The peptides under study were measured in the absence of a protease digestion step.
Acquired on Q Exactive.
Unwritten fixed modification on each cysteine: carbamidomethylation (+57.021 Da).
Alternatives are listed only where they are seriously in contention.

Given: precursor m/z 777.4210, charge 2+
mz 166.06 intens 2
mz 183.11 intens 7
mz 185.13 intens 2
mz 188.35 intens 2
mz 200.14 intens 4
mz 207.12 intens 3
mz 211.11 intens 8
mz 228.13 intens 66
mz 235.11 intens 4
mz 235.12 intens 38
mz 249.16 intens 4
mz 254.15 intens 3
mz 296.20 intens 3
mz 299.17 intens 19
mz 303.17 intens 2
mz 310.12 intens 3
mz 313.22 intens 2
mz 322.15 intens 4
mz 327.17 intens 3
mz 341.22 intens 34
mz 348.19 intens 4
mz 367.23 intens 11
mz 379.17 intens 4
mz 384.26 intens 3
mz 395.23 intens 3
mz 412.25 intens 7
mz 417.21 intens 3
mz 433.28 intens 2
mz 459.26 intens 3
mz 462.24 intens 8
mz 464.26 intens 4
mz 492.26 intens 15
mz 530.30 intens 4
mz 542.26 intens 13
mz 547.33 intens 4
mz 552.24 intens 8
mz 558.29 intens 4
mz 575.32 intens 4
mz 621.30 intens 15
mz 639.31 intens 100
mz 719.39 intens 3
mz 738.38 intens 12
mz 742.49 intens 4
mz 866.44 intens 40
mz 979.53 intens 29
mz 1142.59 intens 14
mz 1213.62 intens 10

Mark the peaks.
542.26	y5
639.31	y6
738.38	y7
866.44	y9
979.53	y10
1142.59	y11
1213.62	y12
228.13	b2
341.22	b3
412.25	b4
575.32	b5
621.30	y6-H2O
211.11	b2-NH3
395.23	b4-NH3
558.29	b5-NH3
200.14	a2
313.22	a3
384.26	a4
547.33	a5
185.13	int. LA
207.12	int. PH-CO
235.11	int. AY
235.12	int. PH
299.17	int. NLA
322.15	int. PHS
348.19	int. LAY
379.17	int. PHSG
462.24	int. NLAY
492.26	int. PHSGI

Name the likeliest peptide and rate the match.
LNLAYIGAVPHSGIE
Estimated confidence: 99%
Next best: n/a